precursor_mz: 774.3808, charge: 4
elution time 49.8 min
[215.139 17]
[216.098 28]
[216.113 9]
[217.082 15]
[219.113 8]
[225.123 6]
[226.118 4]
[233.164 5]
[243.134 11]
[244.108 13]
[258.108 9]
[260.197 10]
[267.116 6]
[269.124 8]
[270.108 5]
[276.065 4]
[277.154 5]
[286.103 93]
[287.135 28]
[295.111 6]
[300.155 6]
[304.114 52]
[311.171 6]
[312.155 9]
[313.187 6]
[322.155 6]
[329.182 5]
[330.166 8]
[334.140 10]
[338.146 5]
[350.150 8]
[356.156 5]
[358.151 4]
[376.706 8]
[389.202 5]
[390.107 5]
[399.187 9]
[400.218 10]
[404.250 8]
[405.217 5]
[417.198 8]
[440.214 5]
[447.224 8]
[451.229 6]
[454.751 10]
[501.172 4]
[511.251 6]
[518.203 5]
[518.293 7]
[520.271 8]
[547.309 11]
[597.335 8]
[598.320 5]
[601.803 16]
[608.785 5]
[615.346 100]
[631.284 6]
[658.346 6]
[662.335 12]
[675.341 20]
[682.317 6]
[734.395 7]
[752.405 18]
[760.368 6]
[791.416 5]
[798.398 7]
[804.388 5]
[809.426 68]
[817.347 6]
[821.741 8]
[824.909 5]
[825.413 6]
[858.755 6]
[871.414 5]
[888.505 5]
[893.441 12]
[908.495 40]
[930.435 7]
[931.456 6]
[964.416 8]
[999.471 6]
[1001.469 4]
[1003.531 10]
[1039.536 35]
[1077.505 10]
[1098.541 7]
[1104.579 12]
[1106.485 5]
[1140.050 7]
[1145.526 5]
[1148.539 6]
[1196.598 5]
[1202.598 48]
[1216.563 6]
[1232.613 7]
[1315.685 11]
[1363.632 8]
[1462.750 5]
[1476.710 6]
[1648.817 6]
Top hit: SSELSQALC[Carbamidomethyl]DNKIDAFIYMVGHPNGSIK, probability 0.99
Formula: C134H212N36O44S2 | Theoretical neutral mass: 3093.4900 Da | Precursor error: +1.3 ppm | Backbone bonds with an ion: 17 of 27 | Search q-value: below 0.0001
Annotated peaks: {"y6+": 615.346, "b3-H2O+": 286.103, "y8+": 809.426, "b3+": 304.114, "y11+": 1202.598, "y9+": 908.495, "y10+": 1039.536, "internal SQ": 216.098, "internal SQA": 287.135, "y7+": 752.405, "internal EL-CO": 215.139, "y11++": 601.803, "internal SE": 217.082, "y24+++": 893.441, "y12+": 1315.685, "internal EL": 243.134, "internal DAF": 334.140, "internal LSQA": 400.218, "y9++": 454.751, "y2+": 260.197, "internal SEL-H2O": 312.155, "b4-H2O+": 399.187, "y7++": 376.706, "b4+": 417.198, "internal SEL": 330.166, "y10++": 520.271, "y4+": 404.250, "y6-H2O+": 597.335, "internal AF": 219.113, "internal PNG": 269.124, "internal IDAF": 447.224, "y22+++": 821.741, "y20++": 1140.050, "b8-H2O+": 798.398, "y5+": 518.293, "y7-H2O+": 734.395, "internal QAL": 313.187, "internal YM": 295.111, "y20+++": 760.368, "internal LSQ-H2O": 311.171, "internal IDA": 300.155, "internal EL-H2O": 225.123, "y12++": 658.346, "internal YM-CO": 267.116, "y15++ iso1": 825.413, "y15+": 1648.817, "internal IY": 277.154, "internal PNGS": 356.156, "y21++": 1196.598, "y8++": 405.217, "y15++": 824.909, "y6-NH3+": 598.320, "a4+": 389.202, "internal LSQ": 329.182, "y8-H2O+": 791.416, "y13+": 1462.750, "internal C[Carbamidomethyl]DN": 390.107, "internal C[Carbamidomethyl]DNK": 518.203, "internal C[Carbamidomethyl]D": 276.065}
Probable second peptide in the scan: GWNFESKEQITDLLDGTELK/3 at m/z 775.05, with b2+ 244.108, b3+ 358.151, y5+ 547.309, y6+ 662.335, y8+ 888.505, y9+ 1003.531, y10+ 1104.579, b9+ 1106.485

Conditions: Organism: Aliivibrio salmonicida LFI1238. Digestion was done with trypsin. Spectra from Q Exactive, fragmentation method HCD.